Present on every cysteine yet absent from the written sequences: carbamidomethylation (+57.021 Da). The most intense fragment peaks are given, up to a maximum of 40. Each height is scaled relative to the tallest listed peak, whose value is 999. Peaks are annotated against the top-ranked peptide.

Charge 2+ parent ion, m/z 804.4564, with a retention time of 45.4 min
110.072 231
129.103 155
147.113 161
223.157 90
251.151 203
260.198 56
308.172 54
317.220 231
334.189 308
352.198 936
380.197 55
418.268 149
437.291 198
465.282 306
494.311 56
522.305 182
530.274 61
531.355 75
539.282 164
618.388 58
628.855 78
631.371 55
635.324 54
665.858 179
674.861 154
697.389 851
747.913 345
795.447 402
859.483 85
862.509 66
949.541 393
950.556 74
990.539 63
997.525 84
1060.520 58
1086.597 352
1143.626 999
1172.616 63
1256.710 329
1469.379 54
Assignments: 110.072 imm H | 129.103 y1-H2O | 147.113 y1 | 223.157 int HL-CO | 251.151 int HL | 260.198 y2 | 308.172 int HLG | 317.220 y3 | 334.189 b3-H2O | 352.198 b3 | 418.268 y4 | 437.291 a4 | 465.282 b4 | 494.311 a5 | 522.305 b5 | 530.274 b10-H2O 2+ | 531.355 y5 | 539.282 b10 2+ | 618.388 y6 | 628.855 y12 2+ | 665.858 b13-H2O 2+ | 674.861 b13 2+ | 697.389 y13 2+ | 747.913 y14 2+ | 795.447 prec-H2O 2+ | 859.483 b8 | 862.509 y8 | 949.541 y9 | 1086.597 y10 | 1143.626 y11 | 1172.616 b11-H2O | 1256.710 y12
Peptide candidates:
1. ITHLGHSLMSLTGLK [0.99]
Modifications: none; Precursor mass error: +7.3 ppm; From protein: Centrosomal protein of 72 kDa (CEP72, Q9P209); Residues: 43-57; Species: Homo sapiens; Order taken from the database: none

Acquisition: The biological source of the sample is Homo sapiens. enzyme=trypsin. The method of fragmentation was HCD.